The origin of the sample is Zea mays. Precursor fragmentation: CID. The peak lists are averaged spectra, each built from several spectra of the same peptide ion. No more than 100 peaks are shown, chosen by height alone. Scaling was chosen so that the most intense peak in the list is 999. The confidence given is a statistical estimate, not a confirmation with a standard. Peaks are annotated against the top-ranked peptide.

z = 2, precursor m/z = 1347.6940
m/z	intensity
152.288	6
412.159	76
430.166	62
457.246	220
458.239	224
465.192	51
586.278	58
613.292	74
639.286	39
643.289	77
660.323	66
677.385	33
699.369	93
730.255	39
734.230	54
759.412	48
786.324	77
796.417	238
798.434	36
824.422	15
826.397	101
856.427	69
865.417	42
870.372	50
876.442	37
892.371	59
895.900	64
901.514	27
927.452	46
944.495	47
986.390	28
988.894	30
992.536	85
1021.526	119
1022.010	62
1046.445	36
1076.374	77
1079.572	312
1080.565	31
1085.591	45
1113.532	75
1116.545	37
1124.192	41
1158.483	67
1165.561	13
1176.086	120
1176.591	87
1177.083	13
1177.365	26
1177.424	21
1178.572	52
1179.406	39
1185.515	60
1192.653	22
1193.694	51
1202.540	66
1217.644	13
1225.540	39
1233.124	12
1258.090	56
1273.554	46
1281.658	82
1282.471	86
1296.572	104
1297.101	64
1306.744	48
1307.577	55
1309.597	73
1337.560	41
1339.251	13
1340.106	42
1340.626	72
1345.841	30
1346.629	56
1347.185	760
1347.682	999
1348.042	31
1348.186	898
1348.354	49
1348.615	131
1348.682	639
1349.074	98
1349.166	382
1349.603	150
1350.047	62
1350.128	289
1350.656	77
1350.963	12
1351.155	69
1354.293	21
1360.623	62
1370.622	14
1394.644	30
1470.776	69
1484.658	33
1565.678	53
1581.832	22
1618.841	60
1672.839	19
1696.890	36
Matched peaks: y4 at 457.246, y5 at 586.278, b6 at 613.292, y6 at 699.369, y7 at 796.417, b8 at 826.397, b9 at 927.452, y9 at 992.536, y10 at 1079.572, y10 13C at 1080.565, b11 at 1113.532, y22^2 at 1176.086, y22^2 13C at 1176.591, y22^2 13C2 at 1177.083, y11 at 1192.653, p^2 at 1347.682, p^2 13C at 1348.186, p^2 13C2 at 1348.682, p^2 13C3 at 1349.166, b14-H2O at 1484.658, y14 at 1581.832, y15 at 1696.890
Peptide candidates:
- MVLPGDNVTAN(deam)FELISPVPLEPGQR, 99%
PTMs: deamidation on N11
Calculated monoisotopic mass: 2693.3735 Da
Bond coverage: 13 of 24
Stretches of unproven order: M1-L3, P4-D6, N7-V8, F12-L14, P17-V18, P22-R25